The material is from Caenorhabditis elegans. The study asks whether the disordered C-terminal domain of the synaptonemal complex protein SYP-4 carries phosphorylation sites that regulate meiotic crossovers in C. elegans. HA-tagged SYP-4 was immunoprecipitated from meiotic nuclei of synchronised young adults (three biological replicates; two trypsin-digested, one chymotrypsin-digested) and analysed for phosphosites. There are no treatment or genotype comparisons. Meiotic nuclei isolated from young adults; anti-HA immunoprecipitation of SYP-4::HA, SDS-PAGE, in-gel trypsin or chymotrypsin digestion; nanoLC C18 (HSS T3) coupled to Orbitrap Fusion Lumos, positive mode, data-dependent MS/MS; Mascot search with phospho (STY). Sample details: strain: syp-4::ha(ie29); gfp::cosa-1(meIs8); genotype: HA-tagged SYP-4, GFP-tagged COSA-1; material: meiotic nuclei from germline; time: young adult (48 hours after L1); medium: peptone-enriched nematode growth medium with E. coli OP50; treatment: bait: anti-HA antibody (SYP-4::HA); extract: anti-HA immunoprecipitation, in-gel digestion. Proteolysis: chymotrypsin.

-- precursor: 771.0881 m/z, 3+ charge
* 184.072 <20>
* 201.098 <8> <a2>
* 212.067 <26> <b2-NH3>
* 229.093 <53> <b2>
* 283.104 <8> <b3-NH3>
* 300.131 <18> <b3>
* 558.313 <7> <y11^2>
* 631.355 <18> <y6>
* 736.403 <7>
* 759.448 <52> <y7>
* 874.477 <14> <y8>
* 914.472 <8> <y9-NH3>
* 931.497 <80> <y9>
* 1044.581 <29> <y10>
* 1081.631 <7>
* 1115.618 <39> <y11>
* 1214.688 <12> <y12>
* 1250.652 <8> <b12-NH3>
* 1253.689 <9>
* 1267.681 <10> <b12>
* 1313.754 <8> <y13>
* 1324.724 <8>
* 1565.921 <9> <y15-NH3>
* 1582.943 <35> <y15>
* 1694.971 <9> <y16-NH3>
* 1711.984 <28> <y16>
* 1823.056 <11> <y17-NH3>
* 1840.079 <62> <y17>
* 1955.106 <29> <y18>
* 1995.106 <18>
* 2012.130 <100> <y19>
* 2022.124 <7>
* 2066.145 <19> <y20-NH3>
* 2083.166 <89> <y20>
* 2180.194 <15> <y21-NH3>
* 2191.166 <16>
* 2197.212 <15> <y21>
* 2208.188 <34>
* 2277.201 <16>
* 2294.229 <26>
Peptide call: NNAGDKEIRVVAIGDKSRAGLQ
Chance of being right: 0.99
Bond coverage: 15 of 21 | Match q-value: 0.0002 | From protein: F-ATPase gamma subunit (CELE_Y69A2AR.18, Q95XJ0) | Organism: Caenorhabditis elegans | Termini: one end was not made by the enzyme | Stretches of unproven order: I8-R9, S17-Q22